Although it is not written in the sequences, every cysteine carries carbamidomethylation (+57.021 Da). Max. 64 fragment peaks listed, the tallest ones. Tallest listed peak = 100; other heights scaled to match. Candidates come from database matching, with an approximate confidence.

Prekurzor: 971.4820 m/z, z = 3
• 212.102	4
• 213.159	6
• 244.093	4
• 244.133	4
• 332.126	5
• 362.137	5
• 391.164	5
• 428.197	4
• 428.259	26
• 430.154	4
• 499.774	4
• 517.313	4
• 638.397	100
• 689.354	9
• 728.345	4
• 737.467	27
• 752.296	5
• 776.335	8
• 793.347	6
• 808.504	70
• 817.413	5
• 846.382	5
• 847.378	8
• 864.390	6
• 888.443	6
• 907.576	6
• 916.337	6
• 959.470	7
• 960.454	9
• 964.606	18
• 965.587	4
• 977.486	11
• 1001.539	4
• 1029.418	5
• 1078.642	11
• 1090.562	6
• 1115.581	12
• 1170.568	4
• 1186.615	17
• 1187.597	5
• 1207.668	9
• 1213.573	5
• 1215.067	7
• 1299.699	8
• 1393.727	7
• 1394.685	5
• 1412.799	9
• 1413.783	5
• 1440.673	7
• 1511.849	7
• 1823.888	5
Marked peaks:
- 428.259: y4
- 638.397: y6
- 737.467: y7
- 808.504: y8
- 907.576: y9
- 964.606: y10
- 1078.642: y11
- 1207.668: y12
- 1393.727: y14
- 362.137: b3
- 793.347: b7
- 864.390: b8
- 977.486: b9
- 1090.562: b10
- 776.335: b7-NH3
- 846.382: b8-H2O
- 847.378: b8-NH3
- 959.470: b9-H2O
- 960.454: b9-NH3
- 1187.597: b11-H2O
- 244.093: internal-DQ
- 430.154: internal-DQDA
Proposed peptide: MTEFGNLALIDQDAGEENGVAVPLPGVR (99%)
Modified residues: none
Molecular formula: C126H202N34O43S
Matched intensity: 67%
Order not fixed by the main ion series: M1-E3, F4-L7, D11-A14, G15-E16, P23-L24, P25-R28

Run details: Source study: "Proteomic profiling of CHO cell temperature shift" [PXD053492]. Species sampled: Cricetulus griseus. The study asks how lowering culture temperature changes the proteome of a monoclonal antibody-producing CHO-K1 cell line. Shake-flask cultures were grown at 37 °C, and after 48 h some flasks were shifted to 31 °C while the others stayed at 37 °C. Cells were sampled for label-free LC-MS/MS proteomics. Experimental condition: strain: CHO-K1 (monoclonal antibody producing); material: cells; medium: SFM-II; treatment: 37 °C (no shift). The proteins were cleaved with trypsin. MS/MS on Orbitrap Eclipse, fragmentation by HCD.